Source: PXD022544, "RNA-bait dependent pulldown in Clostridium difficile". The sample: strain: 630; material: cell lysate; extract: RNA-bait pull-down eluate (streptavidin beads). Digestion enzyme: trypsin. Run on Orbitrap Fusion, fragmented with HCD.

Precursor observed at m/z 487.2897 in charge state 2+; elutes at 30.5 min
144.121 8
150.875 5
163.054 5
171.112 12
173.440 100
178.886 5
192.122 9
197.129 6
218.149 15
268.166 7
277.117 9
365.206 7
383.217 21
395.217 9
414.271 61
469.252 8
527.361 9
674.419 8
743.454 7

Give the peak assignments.
171.112 is b2 | 218.149 is y2 | 268.166 is internal-PVA | 414.271 is y4 | 527.361 is y5 | 674.419 is y6

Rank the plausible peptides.
GIEFIPVAK 0.99

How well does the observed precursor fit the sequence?
Computed m/z 487.2895, giving +0.4 ppm error.

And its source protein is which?
Transcriptional regulator, LysR family (CD630_27110, Q183E6), residues 155 to 163.